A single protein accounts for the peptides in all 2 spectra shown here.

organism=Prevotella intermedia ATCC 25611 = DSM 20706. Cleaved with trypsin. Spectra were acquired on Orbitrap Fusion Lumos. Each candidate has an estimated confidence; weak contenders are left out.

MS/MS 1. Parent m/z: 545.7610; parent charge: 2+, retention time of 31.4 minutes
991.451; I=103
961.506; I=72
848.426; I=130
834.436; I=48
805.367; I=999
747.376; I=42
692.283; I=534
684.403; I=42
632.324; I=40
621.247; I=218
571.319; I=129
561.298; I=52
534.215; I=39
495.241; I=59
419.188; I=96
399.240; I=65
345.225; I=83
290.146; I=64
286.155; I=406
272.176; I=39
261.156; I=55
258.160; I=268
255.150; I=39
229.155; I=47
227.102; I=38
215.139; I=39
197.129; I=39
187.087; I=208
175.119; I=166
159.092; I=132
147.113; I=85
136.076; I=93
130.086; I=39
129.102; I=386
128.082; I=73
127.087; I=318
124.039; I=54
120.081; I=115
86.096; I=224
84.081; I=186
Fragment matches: y1 at 175.119 | y2 at 290.146 | y3 at 419.188 | y4 at 534.215 | y5 at 621.247 | y6 at 692.283 | y7 at 805.367 | y8 at 991.451 | b2 at 286.155 | b3 at 399.240 | a2 at 258.160 | immonium L/I at 86.096 | immonium W at 159.092
Peptide call: VWLASDEDR (prob. 99%)

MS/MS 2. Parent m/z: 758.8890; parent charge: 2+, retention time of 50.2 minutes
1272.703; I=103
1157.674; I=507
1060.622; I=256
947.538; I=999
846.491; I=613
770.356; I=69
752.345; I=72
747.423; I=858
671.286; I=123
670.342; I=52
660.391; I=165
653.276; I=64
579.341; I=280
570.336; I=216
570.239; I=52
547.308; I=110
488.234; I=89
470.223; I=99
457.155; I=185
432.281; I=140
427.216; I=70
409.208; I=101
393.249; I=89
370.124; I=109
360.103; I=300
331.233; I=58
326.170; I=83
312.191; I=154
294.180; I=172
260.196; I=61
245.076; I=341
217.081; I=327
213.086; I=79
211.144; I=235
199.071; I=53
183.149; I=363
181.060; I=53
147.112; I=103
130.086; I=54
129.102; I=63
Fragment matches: y1 at 147.112 | y2 at 260.196 | y3 at 331.233 | y4 at 432.281 | y5 at 547.308 | y6 at 660.391 | y7 at 747.423 | y8 at 846.491 | y9 at 947.538 | y10 at 1060.622 | y11 at 1157.674 | y11++ at 579.341 | y12 at 1272.703 | b2 at 245.076 | b3 at 360.103 | b4 at 457.155 | b5 at 570.239 | b6 at 671.286 | b7 at 770.356 | y1-H2O at 129.102 | y1-NH3 at 130.086 | y11-H2O++ at 570.336 | b6-H2O at 653.276 | b7-H2O at 752.345 | a2 at 217.081 | internal PL-CO at 183.149 | internal PL at 211.144 | internal DP at 213.086 | internal PLT-H2O at 294.180 | internal PLT at 312.191 | internal DPL at 326.170 | internal DPLT at 427.216
Peptide call: DEDPLTVSLDTAIK (prob. 99%)

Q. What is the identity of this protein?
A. DNA topoisomerase 1 (topA, A0A2D3L6X6).

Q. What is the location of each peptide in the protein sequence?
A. VWLASDEDR (95-103), DEDPLTVSLDTAIK (711-724).

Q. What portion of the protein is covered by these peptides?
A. They cover 23 of 800 residues (3%).